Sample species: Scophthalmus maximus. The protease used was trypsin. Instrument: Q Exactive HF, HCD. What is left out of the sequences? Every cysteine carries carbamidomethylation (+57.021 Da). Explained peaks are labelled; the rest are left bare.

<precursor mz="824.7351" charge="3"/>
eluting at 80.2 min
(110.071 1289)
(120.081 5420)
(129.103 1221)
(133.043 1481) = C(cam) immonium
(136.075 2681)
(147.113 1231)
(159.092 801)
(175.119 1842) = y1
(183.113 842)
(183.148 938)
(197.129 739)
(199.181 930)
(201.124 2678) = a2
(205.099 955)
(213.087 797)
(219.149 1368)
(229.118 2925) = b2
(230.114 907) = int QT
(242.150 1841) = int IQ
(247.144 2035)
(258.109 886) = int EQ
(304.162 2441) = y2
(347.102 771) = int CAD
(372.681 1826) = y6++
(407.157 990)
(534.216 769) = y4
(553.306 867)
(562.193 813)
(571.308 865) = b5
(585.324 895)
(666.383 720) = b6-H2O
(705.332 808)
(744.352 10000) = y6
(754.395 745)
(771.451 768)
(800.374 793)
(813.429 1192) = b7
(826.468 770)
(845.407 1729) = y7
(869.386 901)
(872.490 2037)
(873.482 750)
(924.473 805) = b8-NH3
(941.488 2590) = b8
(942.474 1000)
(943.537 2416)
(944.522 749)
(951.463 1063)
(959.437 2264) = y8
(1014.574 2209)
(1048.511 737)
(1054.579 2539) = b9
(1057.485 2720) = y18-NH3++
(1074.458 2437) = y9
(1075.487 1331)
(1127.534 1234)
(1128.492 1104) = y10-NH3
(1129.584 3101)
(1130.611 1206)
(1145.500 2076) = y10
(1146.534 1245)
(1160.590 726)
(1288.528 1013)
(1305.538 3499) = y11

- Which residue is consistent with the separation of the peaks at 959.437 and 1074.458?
  Between the peaks lies a gap of 115.021, matching aspartate (D), for which the residue mass is 115.027.

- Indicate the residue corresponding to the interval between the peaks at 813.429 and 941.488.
  A residue mass of 128.059, that of glutamine (Q), matches the observed gap of 128.059.

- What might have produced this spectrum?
  1. EVIQTLEQLLCADNTPLDDER, very high, 99%

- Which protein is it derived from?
  Putative cullin-9 (SMAX5B_021171, A0A2U9CDS5), residues 988 to 1008 (shared; other genes: 1).

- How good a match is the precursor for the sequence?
  Compared with the calculated m/z (824.7356), the error amounts to -0.6 ppm.

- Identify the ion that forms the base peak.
  The signal at m/z 744.352 is annotated y6: the last 6 residues (PLDDER), charge 1+.